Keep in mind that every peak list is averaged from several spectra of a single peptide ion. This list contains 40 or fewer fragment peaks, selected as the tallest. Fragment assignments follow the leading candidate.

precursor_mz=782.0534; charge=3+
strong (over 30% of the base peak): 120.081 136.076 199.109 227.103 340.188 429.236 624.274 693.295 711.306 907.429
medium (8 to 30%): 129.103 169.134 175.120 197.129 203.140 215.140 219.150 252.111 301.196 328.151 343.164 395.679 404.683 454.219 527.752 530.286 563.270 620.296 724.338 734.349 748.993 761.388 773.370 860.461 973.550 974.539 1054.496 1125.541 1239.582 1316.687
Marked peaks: y2 +IA = 203.140 | y4 +PE = 429.236 | y5 +T = 530.286 | b2 +NH = 252.111 | b6 = 624.274 | b7 +S = 711.306 | b8++ +P = 404.683 | b9 +V = 907.429 | b9++ = 454.219 | b10 +F = 1054.496 | b10++ = 527.752 | b11 +A = 1125.541 | b11++ = 563.270 | b13 +GG = 1239.582 | b13++ = 620.296 | b15++ +VE = 734.349 | b7-H2O = 693.295 | b8-H2O++ = 395.679 | internal PV-CO = 169.134 | internal PV = 197.129 | internal TP = 199.109 | internal IT = 215.140 | internal PE = 227.103 | internal TPE = 328.151 | internal PEI = 340.188 | internal GGVE = 343.164 | imm F = 120.081 | imm Y = 136.076
Possible peptides:
#1 NHDTGVSPVFAGGVEYAITPEIA [99%]
Source protein: Outer membrane protein A (ompA, P0A910)
Position in protein: 135-157
Taxon: Escherichia coli
Residues the ladder does not order: N1-H2, D3-V6, V14-E15, Y16-I18, P20-E21, I22-A23

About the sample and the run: Species of origin: Escherichia coli. For these spectra the fragmentation method was HCD.